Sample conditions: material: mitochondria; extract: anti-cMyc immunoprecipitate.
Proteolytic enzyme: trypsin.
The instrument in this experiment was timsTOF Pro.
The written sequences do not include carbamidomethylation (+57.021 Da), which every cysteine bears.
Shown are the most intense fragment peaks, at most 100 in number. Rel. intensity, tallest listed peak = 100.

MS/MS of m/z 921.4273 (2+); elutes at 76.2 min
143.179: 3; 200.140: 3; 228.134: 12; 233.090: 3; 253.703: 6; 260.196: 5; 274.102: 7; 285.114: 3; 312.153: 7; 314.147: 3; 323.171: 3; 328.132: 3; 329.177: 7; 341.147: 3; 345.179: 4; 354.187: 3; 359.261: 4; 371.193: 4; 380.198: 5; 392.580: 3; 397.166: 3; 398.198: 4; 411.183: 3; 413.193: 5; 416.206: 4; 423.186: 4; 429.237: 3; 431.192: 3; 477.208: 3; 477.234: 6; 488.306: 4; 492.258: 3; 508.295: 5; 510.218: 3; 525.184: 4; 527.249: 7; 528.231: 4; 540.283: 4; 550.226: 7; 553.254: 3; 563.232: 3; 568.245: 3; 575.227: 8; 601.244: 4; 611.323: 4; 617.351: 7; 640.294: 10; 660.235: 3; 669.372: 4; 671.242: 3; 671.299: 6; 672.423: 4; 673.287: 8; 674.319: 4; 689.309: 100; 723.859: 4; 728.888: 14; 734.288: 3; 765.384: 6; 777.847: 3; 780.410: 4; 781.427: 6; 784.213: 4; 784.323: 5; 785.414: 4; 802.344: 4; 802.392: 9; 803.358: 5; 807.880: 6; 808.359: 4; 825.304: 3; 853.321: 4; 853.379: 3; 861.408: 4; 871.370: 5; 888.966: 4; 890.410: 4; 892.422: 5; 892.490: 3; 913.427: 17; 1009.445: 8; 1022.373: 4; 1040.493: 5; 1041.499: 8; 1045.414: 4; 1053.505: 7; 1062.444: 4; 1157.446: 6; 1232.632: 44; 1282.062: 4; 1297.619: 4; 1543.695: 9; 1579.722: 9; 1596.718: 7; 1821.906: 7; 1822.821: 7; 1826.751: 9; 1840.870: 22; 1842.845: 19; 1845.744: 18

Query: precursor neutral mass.
Evaluating 2 × (m/z − 1.00728) gives 1840.840 Da.

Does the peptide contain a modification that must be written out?
No modifications to list.

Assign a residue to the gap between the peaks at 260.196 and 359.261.
The observed gap, 99.065, agrees with the residue mass of valine (V), 99.068.

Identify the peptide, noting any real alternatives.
{"NLTSEQEEMYEEVLK": 0.99}

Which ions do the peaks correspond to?
a2 (200.140); b2 (228.134); y2 (260.196); b3-NH3 (312.153); b3 (329.177); y3 (359.261); b4-H2O (398.198); b4 (416.206); y4 (488.306); b5-H2O (527.249); b5-NH3 (528.231); y5 (617.351); y10-H2O^2 (640.294); y6 (780.410); b7 (802.344); y8 (1040.493); b9-NH3 (1045.414); b9 (1062.444); y10 (1297.619); y13-H2O (1596.718)

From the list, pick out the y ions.
y2, y3, y4, y5, y6, y8 and y10.

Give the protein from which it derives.
CRAL-TRIO domain-containing protein C23B6.04c (SPCC23B6.04c, Q9UU99), residues 591 to 605.